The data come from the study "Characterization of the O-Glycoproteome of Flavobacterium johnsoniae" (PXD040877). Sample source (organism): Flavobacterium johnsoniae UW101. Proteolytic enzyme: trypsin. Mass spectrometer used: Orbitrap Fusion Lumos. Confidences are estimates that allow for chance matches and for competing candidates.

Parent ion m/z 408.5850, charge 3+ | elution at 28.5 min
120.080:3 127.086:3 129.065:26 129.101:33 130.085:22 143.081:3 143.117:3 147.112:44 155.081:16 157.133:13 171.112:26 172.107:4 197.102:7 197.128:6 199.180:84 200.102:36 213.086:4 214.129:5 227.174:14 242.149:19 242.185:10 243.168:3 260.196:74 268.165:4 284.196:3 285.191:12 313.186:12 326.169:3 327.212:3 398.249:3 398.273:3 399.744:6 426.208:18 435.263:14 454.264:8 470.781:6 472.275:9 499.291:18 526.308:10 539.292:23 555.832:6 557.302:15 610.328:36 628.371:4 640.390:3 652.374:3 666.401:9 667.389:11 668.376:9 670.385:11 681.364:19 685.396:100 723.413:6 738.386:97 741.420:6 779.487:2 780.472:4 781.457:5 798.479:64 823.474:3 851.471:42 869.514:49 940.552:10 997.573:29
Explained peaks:
m/z 147.112: y1
m/z 260.196: y2
m/z 472.275: y4
m/z 628.371: y5
m/z 685.396: y6
m/z 798.479: y7
m/z 399.744: y7++
m/z 869.514: y8
m/z 435.263: y8++
m/z 940.552: y9
m/z 470.781: y9++
m/z 997.573: y10
m/z 499.291: y10++
m/z 555.832: y11++
m/z 227.174: b2
m/z 284.196: b3
m/z 129.101: y1-H2O
m/z 130.085: y1-NH3
m/z 242.185: y2-H2O
m/z 243.168: y2-NH3
m/z 454.264: y4-H2O
m/z 667.389: y6-H2O
m/z 780.472: y7-H2O
m/z 781.457: y7-NH3
m/z 199.180: a2
m/z 129.065: int GA
m/z 143.081: int AA
m/z 143.117: int LG-CO
m/z 171.112: int LG
m/z 200.102: int GAA
m/z 213.086: int PD
m/z 214.129: int GR
m/z 242.149: int LGA
m/z 313.186: int LGAA
m/z 326.169: int PDL
m/z 327.212: int IGR
m/z 398.249: int AIGR
m/z 426.208: int GRPD
Leading candidate: ILGAAIGRPDLK
Conf.: confident
Next best: none in contention
Modifications: none; Molecular formula: C55H98N16O15; Theoretical neutral mass: 1222.7398 Da; Bonds covered: 10 of 11; Protein's organism: Flavobacterium johnsoniae